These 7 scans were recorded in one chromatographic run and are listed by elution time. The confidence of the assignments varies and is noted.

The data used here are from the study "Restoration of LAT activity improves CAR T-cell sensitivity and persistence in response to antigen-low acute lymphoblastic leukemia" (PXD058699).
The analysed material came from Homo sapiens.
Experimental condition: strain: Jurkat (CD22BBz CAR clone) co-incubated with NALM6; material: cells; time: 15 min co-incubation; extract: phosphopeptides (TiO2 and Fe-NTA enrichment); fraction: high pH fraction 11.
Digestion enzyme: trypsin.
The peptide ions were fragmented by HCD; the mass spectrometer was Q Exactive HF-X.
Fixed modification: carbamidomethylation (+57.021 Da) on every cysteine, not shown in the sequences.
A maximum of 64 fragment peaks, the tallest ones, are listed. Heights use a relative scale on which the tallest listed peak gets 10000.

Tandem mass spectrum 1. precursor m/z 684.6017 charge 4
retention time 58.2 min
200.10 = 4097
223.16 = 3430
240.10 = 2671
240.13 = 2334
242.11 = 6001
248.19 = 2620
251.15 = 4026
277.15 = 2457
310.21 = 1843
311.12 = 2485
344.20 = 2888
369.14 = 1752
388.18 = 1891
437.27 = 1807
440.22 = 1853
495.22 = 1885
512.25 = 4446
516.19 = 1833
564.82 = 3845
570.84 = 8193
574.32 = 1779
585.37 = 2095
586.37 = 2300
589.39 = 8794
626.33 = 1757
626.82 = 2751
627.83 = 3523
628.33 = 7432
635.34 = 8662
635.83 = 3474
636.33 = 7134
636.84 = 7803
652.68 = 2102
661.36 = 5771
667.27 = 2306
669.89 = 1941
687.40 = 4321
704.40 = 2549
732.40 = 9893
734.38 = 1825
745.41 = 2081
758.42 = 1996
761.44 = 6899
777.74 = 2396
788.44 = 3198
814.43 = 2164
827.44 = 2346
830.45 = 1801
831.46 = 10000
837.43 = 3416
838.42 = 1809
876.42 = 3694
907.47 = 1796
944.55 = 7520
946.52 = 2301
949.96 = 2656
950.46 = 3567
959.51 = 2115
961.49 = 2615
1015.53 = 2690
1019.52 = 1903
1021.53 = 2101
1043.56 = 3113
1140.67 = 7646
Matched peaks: {"b3-H2O": 242.11, "internal-PVI": 310.21, "b4": 388.18, "y4": 437.27, "y11²⁺": 570.84, "y5": 574.32, "y6": 661.36, "y13²⁺": 669.89, "y14-H3PO4²⁺": 704.40, "y7": 732.40, "y16-H3PO4²⁺": 788.44, "y8-NH3": 814.43, "y8": 831.46, "y16²⁺": 837.43, "y9": 944.55, "y11": 1140.67}
Sequences that fit:
#1 STAQQELDGK[Label:2H(4)]PAS[Phospho]PTPVIVASHTANK[Label:2H(4)] 85%
Intensity explained: 33%
Backbone bonds with an ion: 10 of 25
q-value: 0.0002
Residues whose order the peaks leave open: S1-Q4, Q5-K10, P11-S13, P14-T15, P16-V17, T23-K26

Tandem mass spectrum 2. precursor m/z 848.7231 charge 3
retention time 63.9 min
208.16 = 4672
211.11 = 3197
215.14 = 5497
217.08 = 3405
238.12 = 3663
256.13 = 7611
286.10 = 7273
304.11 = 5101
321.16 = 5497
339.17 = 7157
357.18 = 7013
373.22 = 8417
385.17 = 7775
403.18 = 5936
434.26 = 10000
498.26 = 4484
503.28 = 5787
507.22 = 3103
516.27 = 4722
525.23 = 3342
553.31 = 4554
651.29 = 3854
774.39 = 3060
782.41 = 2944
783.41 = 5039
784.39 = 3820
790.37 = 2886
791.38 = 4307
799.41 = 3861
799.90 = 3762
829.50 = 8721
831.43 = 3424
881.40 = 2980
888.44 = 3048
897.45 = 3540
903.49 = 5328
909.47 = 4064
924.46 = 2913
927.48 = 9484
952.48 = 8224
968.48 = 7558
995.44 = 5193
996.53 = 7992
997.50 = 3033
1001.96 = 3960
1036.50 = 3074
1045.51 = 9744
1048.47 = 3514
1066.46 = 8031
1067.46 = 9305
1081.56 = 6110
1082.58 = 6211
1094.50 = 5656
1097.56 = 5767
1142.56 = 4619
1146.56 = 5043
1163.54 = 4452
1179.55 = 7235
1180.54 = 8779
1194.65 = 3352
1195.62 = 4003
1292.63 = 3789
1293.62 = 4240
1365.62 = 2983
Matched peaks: {"y2": 208.16, "b3-H2O": 238.12, "b3": 256.13, "b4-H2O": 339.17, "b4": 357.18, "y4": 434.26, "y5-H3PO4": 503.28, "b6-H2O": 525.23, "y14-H3PO4²⁺": 774.39, "b9": 784.39, "y8-H3PO4": 829.50, "b10-H2O": 881.40, "y16-H3PO4²⁺": 888.44, "y8-H2O": 909.47, "y8": 927.48, "y18-H3PO4²⁺": 952.48, "y20-H3PO4²⁺": 1045.51, "y20²⁺": 1094.50, "y22-H3PO4²⁺": 1146.56}
Sequences that fit:
#1 GPTTGEGALDLSDVHS[Phospho]PPK[Label:2H(4)]S[Phospho]PEGK[Label:2H(4)] 60%
#2 GPTTGEGALDLS[Phospho]DVHSPPK[Label:2H(4)]S[Phospho]PEGK[Label:2H(4)] 30%
The doubt is over which residue is modified.

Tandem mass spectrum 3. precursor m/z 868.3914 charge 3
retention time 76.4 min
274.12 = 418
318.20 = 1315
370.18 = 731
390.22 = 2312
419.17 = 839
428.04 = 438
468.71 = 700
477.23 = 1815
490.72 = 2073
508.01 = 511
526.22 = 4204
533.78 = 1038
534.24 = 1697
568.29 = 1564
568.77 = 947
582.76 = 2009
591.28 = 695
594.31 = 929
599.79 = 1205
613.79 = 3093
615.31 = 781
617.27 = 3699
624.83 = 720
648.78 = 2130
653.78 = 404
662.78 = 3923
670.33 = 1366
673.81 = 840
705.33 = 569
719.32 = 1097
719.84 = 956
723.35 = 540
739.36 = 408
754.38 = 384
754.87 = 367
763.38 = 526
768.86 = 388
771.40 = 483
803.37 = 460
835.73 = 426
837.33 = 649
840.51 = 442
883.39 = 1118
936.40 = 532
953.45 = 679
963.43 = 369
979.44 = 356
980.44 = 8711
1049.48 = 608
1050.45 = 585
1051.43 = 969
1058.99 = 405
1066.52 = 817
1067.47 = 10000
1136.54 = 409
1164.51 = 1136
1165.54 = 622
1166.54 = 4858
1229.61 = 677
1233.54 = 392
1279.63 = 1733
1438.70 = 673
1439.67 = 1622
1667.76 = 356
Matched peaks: {"internal-LC": 274.12, "y2": 318.20, "b7-H3PO4²⁺": 370.18, "b4-H3PO4": 390.22, "b7²⁺": 419.17, "b8²⁺": 468.71, "b9-H3PO4²⁺": 477.23, "y7²⁺": 490.72, "b9²⁺": 526.22, "b10-H3PO4²⁺": 533.78, "y8²⁺": 534.24, "b10²⁺": 582.76, "y4": 594.31, "b11-H3PO4²⁺": 613.79, "b11-H2O²⁺": 653.78, "b11²⁺": 662.78, "b12-H3PO4²⁺": 670.33, "b12²⁺": 719.32, "y5": 723.35, "b7-H3PO4": 739.36, "b14-H3PO4²⁺": 763.38, "b13²⁺": 768.86, "b14-H2O²⁺": 803.37, "parent-H3PO4³⁺": 835.73, "b7": 837.33, "y6": 883.39, "b8": 936.40, "b9-H3PO4": 953.45, "y7": 980.44, "y17-H2O²⁺": 1049.48, "y8-NH3": 1050.45, "b9": 1051.43, "y8": 1067.47, "b10": 1164.51, "y9": 1166.54, "y10": 1279.63, "y11": 1439.67, "y13": 1667.76}
Sequences that fit:
#1 R[Label:13C(6)]SAS[Phospho]PHDVDLCLVSPCEFEHR[Label:13C(6)] 85%
#2 R[Label:13C(6)]S[Phospho]ASPHDVDLCLVSPCEFEHR[Label:13C(6)] 15%
The doubt is over which residue is modified.
Intensity explained: 76%
Backbone bonds with an ion: 12 of 20
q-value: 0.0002
Residues whose order the peaks leave open: R1-D7, F18-E19, H20-R21

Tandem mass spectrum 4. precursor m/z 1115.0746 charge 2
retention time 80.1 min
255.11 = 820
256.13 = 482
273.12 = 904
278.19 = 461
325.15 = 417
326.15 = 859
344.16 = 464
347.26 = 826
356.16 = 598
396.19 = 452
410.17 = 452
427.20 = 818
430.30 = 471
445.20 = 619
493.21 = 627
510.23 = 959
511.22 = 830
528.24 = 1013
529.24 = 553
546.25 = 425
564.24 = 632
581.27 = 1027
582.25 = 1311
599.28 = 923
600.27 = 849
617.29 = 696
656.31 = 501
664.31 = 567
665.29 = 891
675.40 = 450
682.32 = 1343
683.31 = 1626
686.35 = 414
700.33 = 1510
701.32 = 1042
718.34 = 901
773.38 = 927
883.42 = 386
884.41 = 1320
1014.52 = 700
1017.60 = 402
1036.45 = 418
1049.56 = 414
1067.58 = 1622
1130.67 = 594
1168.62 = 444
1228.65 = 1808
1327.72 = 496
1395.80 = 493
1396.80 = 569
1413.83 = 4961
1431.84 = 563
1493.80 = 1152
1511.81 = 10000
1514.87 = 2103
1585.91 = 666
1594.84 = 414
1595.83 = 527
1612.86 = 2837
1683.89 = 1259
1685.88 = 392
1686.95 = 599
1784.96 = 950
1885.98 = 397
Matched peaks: {"b3-H2O": 255.11, "b3": 273.12, "b4-H2O": 326.15, "b4": 344.16, "y3": 347.26, "b5-H2O": 427.20, "y4-H3PO4": 430.30, "b5": 445.20, "b6-H2O": 528.24, "b6": 546.25, "b7-H2O": 599.28, "b7-NH3": 600.27, "b7": 617.29, "y7-H3PO4": 675.40, "y6": 686.35, "b8-H2O": 700.33, "b8-NH3": 701.32, "b8": 718.34, "y7": 773.38, "y8-H2O": 883.42, "b10-H2O": 884.41, "y9": 1014.52, "y10-H3PO4": 1017.60, "y11-H3PO4": 1130.67, "y11": 1228.65, "y12": 1327.72, "y14-H3PO4": 1413.83, "y14-H2O": 1493.80, "y14": 1511.81, "y15-H3PO4": 1514.87, "y16-H3PO4": 1585.91, "y15-H2O": 1594.84, "y15-NH3": 1595.83, "y15": 1612.86, "y16": 1683.89, "y17-H3PO4": 1686.95, "y17": 1784.96, "y18": 1885.98}
Sequences that fit:
#1 ANSATTATPSVLTIQSSAT[Phospho]PVK[Label:2H(4)] 90%
#2 ANSATTATPSVLTIQSS[Phospho]ATPVK[Label:2H(4)] 5%
The doubt is over which residue is modified.
Intensity explained: 71%
Backbone bonds with an ion: 12 of 21
Residues whose order the peaks leave open: A1-S3, P9-S10, L12-T13, I14-Q15, S17-T19, P20-K22

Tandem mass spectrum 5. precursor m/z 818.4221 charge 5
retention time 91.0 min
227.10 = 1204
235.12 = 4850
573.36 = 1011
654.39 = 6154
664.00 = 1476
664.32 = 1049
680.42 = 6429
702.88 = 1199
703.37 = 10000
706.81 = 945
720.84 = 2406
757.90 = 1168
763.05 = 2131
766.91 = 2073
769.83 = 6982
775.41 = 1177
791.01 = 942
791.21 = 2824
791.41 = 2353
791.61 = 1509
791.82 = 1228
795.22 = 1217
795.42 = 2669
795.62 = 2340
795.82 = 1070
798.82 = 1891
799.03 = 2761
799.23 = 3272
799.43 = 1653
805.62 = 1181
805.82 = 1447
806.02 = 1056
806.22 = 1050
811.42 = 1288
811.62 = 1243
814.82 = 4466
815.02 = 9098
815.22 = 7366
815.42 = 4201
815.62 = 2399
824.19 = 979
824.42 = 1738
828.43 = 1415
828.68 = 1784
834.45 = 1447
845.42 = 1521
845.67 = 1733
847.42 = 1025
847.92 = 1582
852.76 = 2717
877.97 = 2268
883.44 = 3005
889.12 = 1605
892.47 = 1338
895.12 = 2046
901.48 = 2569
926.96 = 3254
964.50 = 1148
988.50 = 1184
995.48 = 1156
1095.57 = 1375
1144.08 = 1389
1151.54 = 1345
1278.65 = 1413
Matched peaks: {"internal-PE": 227.10, "b2": 235.12, "internal-PELTK[Label:2H(4)]": 573.36, "y12-H3PO4²⁺": 654.39, "y18³⁺": 664.00, "y6": 680.42, "y12²⁺": 703.37, "b14-H2O²⁺": 757.90, "y21³⁺": 763.05, "b14²⁺": 766.91, "y37⁵⁺": 791.01, "y37⁵⁺+i": 791.21, "y37⁵⁺+2i": 791.41, "y37⁵⁺+3i": 791.61, "parent-H3PO4⁵⁺": 798.82, "parent-CH4SO⁵⁺": 805.62, "parent-CH4SO⁵⁺+i": 805.82, "parent-CH4SO⁵⁺+2i": 806.02, "parent-CH4SO⁵⁺+3i": 806.22, "parent-H2O⁵⁺": 814.82, "parent-NH3⁵⁺": 815.02, "parent-NH3⁵⁺+i": 815.22, "parent-NH3⁵⁺+2i": 815.42, "parent-NH3⁵⁺+3i": 815.62, "y16-H3PO4²⁺": 834.45, "y7": 847.42, "y15²⁺": 847.92, "y24³⁺": 852.76, "y17-H3PO4²⁺": 877.97, "y16²⁺": 883.44, "b17-H2O²⁺": 892.47, "b26³⁺": 895.12, "b17²⁺": 901.48, "y17²⁺": 926.96, "y18²⁺": 995.48, "y21²⁺": 1144.08, "y24²⁺": 1278.65}
Sequences that fit:
#1 HPELTK[Label:2H(4)]PPPLM[Oxidation]AAEPTAPLSHSASSDPADR[Label:13C(6)]LS[Phospho]PFLAAR[Label:13C(6)] 90%
Intensity explained: 68%
Backbone bonds with an ion: 11 of 37
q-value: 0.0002
Residues whose order the peaks leave open: E3-E14, P15-A17, P18-S20, S24-D26, P27-L31, P33-R38

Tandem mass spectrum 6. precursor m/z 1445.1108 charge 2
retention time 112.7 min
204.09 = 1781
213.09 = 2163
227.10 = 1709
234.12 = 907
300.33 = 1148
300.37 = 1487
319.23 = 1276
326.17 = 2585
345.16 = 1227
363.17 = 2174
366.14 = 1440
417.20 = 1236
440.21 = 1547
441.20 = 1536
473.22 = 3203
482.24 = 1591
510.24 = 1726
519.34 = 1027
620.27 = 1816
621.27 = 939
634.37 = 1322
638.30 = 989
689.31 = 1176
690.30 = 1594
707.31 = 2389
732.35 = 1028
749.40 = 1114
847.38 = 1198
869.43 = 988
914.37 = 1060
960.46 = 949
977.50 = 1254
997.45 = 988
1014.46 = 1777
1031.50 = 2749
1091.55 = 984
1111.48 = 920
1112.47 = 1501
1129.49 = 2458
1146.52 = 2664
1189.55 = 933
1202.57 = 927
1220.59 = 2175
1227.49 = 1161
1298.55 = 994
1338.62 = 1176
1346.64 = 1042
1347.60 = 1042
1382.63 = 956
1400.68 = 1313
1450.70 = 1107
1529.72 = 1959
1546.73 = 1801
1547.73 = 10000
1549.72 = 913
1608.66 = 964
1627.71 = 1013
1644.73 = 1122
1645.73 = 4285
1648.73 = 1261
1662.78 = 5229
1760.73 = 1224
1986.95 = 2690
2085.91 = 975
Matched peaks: {"internal-DP": 213.09, "y3-H3PO4": 319.23, "internal-IDP": 326.17, "b3-H2O": 345.16, "b3": 363.17, "y3": 417.20, "internal-PNID": 440.21, "a4": 482.24, "b4": 510.24, "y5-H3PO4": 519.34, "b5-H2O": 620.27, "b5-NH3": 621.27, "y6-H3PO4": 634.37, "b5": 638.30, "b6-H3PO4": 707.31, "y6": 732.35, "y7-H3PO4": 749.40, "y7": 847.38, "y8": 960.46, "y9-H3PO4": 977.50, "b9-H3PO4": 1031.50, "y10-H3PO4": 1091.55, "b9-H2O": 1111.48, "b9-NH3": 1112.47, "b9": 1129.49, "b10-H3PO4": 1146.52, "y10": 1189.55, "y11-H3PO4": 1220.59, "b10-NH3": 1227.49, "y13-H3PO4": 1450.70, "y14-H3PO4": 1547.73, "y14-H2O": 1627.71, "y14": 1645.73, "y15-H3PO4": 1662.78, "y15": 1760.73, "y18-H3PO4": 1986.95}
Sequences that fit:
#1 FTNFQS[Phospho]PNIDPTEENDLDDSLS[Phospho]VK[Label:2H(4)] 98%
Intensity explained: 65%
Backbone bonds with an ion: 10 of 23
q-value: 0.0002
Residues whose order the peaks leave open: F1-N3, S6-I9, P11-E14, N15-D16, D19-L21, S22-K24

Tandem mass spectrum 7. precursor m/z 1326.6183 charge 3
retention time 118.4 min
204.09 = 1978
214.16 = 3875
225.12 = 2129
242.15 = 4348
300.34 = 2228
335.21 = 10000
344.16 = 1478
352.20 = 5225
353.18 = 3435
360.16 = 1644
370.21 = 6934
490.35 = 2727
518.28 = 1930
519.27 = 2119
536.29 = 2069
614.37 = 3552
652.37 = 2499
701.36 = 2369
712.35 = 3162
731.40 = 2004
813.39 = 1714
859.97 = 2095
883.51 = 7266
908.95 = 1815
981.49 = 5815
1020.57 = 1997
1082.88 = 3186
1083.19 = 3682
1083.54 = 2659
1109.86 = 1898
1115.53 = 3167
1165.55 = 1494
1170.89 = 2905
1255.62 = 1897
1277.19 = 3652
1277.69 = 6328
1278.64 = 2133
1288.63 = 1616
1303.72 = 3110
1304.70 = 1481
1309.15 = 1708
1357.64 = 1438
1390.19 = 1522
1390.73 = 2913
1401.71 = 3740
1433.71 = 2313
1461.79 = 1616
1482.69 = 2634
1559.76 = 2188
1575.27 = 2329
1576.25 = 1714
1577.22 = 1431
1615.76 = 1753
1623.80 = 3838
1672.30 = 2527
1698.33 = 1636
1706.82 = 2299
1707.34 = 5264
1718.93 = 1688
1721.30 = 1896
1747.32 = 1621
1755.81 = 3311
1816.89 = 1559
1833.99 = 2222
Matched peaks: {"a2": 214.16, "b2-NH3": 225.12, "b2": 242.15, "y3": 335.21, "b3-H2O": 352.20, "b3-NH3": 353.18, "b3": 370.21, "b5-H3PO4": 536.29, "y6-H3PO4": 614.37, "y13-H3PO4²⁺": 652.37, "y13²⁺": 701.36, "y6": 712.35, "y15-H3PO4²⁺": 731.40, "y7": 813.39, "y18-H3PO4²⁺": 859.97, "y9-H3PO4": 883.51, "y18²⁺": 908.95, "y9": 981.49, "y10-H3PO4": 1020.57, "y13-H3PO4": 1303.72, "y25²⁺": 1357.64, "y26-H3PO4²⁺": 1390.19, "y14-H3PO4": 1390.73, "y13": 1401.71, "y27-H3PO4²⁺": 1433.71, "y15-H3PO4": 1461.79, "y27²⁺": 1482.69, "y15": 1559.76, "y29-H3PO4²⁺": 1575.27, "y29-NH3²⁺": 1615.76, "y30-H3PO4²⁺": 1623.80, "y18-H3PO4": 1718.93, "y32-H3PO4²⁺": 1755.81, "y18": 1816.89}
Sequences that fit:
#1 QIQPS[Phospho]PPWSYDQSYQYLGSIASPSVHPATPIS[Phospho]PGR[Label:13C(6)] 90%
Intensity explained: 60%
Backbone bonds with an ion: 11 of 34
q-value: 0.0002
Residues whose order the peaks leave open: Q1-I2, P4-W8, S9-Y10, D11-L17, G18-I20, A21-S22, P23-H26, P27-A28, P30-S32, P33-R35